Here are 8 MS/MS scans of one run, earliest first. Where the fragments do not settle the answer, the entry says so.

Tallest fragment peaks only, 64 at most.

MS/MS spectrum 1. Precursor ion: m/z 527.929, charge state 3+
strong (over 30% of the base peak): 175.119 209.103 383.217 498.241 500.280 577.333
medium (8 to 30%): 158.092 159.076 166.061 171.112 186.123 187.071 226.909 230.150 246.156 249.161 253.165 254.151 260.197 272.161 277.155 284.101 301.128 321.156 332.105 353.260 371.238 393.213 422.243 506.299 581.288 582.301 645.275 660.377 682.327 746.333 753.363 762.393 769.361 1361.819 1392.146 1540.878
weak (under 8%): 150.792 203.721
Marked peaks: y1 = 175.119, y2 = 246.156, y3 = 383.217, y4 = 498.241, y5 = 645.275, y6 = 746.333, b2 = 230.150, b3 = 393.213, b4 = 506.299, b5 = 577.333, y1-NH3 = 158.092, y6-CH4SO = 682.327, y7-CH4SO = 769.361, b6-H2O = 660.377, int(AS) = 159.076, int(HA) = 209.103, int(YL-CO) = 249.161, int(YL) = 277.155
Leading candidate: SK[Methyl]YLATASTM[Oxidation]DHAR, 0.90
Chemical formula: C66H108N20O23S; Bonds covered: 10 of 13; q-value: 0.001; From protein: Myelin basic protein (Mbp, P04370); Neutral mass: 1580.765 Da

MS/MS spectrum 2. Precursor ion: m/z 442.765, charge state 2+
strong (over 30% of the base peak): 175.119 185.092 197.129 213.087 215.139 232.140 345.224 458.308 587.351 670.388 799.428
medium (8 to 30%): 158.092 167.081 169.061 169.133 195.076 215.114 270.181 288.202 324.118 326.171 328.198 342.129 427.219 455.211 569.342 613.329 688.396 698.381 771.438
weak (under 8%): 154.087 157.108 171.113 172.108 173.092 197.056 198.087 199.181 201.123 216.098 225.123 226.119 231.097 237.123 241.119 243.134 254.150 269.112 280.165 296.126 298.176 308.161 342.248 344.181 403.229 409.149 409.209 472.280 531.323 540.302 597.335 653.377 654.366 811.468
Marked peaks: no assignments
Leading candidate: not identified
Neutral mass: 883.515 Da

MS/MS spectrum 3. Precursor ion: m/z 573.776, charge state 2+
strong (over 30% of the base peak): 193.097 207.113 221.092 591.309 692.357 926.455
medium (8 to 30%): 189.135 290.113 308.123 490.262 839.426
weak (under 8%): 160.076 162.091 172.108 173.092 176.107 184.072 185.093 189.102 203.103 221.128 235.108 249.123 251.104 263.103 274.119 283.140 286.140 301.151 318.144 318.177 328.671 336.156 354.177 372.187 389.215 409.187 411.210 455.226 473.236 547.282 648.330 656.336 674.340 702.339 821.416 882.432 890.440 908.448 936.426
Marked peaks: y1 = 189.135, y2 = 318.177, y3 = 389.215, y4 = 490.262, y5 = 591.309, y6 = 692.357, y7 = 839.426, y8 = 926.455, b2 = 221.092, b3 = 308.123, y1-NH3 = 172.108, y2-NH3 = 301.151, y3-NH3 = 372.187, y4-NH3 = 473.236, y6-H2O = 674.340, y7-H2O = 821.416, y7-H2O++ = 411.210, y8-H2O = 908.448, b3-H2O = 290.113, a2 = 193.097, int(TA) = 173.092, int(TT-H2O) = 185.093, int(TT) = 203.103, int(SF-CO) = 207.113, int(FT-CO) = 221.128, int(SF) = 235.108, int(FT) = 249.123, int(YS) = 251.104, int(SFT-H2O) = 318.144, int(SFT) = 336.156
Leading candidate: GYSFTTTAER[Methyl], 0.80; GYSFTTTAE[Methyl]R, 0.05
Neutral mass: 1145.537 Da

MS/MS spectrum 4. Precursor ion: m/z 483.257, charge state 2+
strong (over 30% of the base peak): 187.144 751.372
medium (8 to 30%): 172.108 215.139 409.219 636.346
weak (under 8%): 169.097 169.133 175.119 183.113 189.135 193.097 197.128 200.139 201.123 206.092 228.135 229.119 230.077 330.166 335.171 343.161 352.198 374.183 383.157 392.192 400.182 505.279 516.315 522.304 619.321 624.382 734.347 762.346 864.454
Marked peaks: y1 = 189.135, y2 = 352.198, y3 = 409.219, y4 = 522.304, y5 = 636.346, y6 = 751.372, y7 = 864.454, b2 = 215.139, b3 = 330.166, y1-NH3 = 172.108, y2-NH3 = 335.171, y3-NH3 = 392.192, y4-NH3 = 505.279, y5-NH3 = 619.321, y6-NH3 = 734.347, b2-H2O = 197.128, a2 = 187.144, int(NL-CO) = 200.139, int(LD-CO) = 201.123, int(NL) = 228.135, int(LD) = 229.119, int(DN) = 230.077, int(LDN) = 343.161, int(DNLG) = 400.182
Leading candidate: TLDNLGYR[Methyl], 0.90
Chemical formula: C42H68N12O14; Bonds covered: 7 of 7; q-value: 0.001; From protein: Gamma-adducin (Add3, Q9QYB5); Neutral mass: 964.499 Da

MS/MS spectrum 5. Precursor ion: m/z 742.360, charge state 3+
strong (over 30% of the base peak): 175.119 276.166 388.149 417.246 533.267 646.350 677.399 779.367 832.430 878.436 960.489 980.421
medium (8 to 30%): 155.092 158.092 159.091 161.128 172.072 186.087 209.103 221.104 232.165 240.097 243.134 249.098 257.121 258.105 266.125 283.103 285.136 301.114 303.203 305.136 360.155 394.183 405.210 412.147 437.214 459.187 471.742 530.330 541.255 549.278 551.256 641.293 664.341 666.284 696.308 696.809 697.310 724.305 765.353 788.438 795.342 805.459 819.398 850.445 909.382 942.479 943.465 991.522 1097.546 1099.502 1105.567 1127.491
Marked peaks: y1 = 175.119, y2 = 276.166, y3 = 405.210, y4 = 533.267, y5 = 646.350, y6 = 832.430, y7 = 960.489, b2 = 258.105, y1-NH3 = 158.092, y7-H2O = 942.479, y7-NH3 = 943.465, y7-H2O++ = 471.742, b2-H2O = 240.097, b3-NH3 = 388.149, imm(W) = 159.091
Leading candidate: QEFEQNASAFLQWIQETR, 0.90
Chemical formula: C99H145N27O32; Bonds covered: 8 of 17; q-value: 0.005; From protein: Spectrin alpha chain, erythrocytic 1 (Spta1, P08032); Neutral mass: 2224.058 Da

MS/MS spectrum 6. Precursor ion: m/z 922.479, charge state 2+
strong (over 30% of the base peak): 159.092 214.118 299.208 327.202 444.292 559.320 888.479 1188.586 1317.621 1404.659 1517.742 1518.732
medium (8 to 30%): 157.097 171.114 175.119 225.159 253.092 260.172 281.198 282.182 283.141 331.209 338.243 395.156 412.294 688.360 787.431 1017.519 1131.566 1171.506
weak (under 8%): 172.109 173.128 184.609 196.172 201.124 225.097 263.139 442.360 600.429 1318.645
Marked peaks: y2 = 260.172, y3 = 331.209, y4 = 444.292, y5 = 559.320, y6 = 688.360, y7 = 787.431, y8 = 888.479, y9 = 1017.519, y10 = 1131.566, y11 = 1188.586, y12 = 1317.621, y13 = 1404.659, y14 = 1517.742, b2 = 157.097, b3 = 214.118, b4 = 327.202, y1-NH3 = 172.109, a4 = 299.208, int(GI) = 171.114, int(IS-CO) = 173.128, int(IS) = 201.124
Leading candidate: GVGIISEGNETVEDIAAR[Methyl], 0.75
Neutral mass: 1842.943 Da

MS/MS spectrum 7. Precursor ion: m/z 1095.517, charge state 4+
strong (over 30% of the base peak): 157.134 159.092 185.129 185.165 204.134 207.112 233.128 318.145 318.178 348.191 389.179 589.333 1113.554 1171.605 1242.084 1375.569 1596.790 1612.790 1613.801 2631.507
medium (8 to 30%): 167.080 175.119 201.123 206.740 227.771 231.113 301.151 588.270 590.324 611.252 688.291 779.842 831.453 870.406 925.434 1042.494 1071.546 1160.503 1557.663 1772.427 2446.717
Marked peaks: y2 = 204.134, y3 = 318.178, y6 = 589.333, y8 = 831.453, y11 = 1171.605, y15 = 1612.790, b2 = 185.129, b3 = 348.191, b12 = 1375.569, b12++ = 688.291, y3-NH3 = 301.151, b14-H2O = 1557.663, b14-NH3++ = 779.842, a2 = 157.134, int(LS) = 201.123, imm(W) = 159.092, y15 isotope = 1613.801
Leading candidate: ALYAC[Carbamidomethyl]QAEHDSELSFTAGTVFDNVHPSQEPGWLEGTLNGK as its M+3 isotope, 0.50; ALYAC[Carbamidomethyl]QAEHDSELSFTAGTVFDN[Deamidated]VHPSQEPGWLEGTLNGK as its M+2 isotope, 0.10
Neutral mass: 4378.039 Da (M+3 peak)

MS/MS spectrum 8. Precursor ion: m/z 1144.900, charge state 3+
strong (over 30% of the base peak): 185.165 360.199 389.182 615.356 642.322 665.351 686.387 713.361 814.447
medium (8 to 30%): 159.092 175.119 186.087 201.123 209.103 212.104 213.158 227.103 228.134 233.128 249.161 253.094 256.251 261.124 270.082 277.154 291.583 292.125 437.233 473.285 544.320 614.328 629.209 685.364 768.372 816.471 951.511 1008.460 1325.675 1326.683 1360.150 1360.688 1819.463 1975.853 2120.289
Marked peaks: y1 = 175.119, y3 = 360.199, y4 = 473.285, y5 = 544.320, y6 = 615.356, y8 = 814.447, y9 = 951.511, y12 = 1325.675, y25++ = 1360.150, b2 = 277.154, b5 = 642.322, b6 = 713.361, a2 = 249.161, a5 = 614.328, a6 = 685.364, int(GQ) = 186.087, int(HA) = 209.103, int(PE) = 227.103, int(DH) = 253.094, int(PPEILD) = 665.351, y12 isotope = 1326.683
Leading candidate: YLLDHAPPEILDAVEEN[Deamidated]GETC[Carbamidomethyl]LHQAAALGQR as its M+1 isotope, 0.60; YLLDHAPPEILDAVEENGETC[Carbamidomethyl]LHQAAALGQR as its M+2 isotope, 0.30
From protein: Diacylglycerol kinase zeta (Dgkz, Q80UP3); Neutral mass: 3431.678 Da (M+1 peak)

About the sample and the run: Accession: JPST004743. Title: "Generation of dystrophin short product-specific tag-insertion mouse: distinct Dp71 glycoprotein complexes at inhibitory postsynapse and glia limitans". The sample under study is from Mus musculus. Proteolysis was carried out with trypsin. Instrument = Q Exactive; fragmentation = HCD.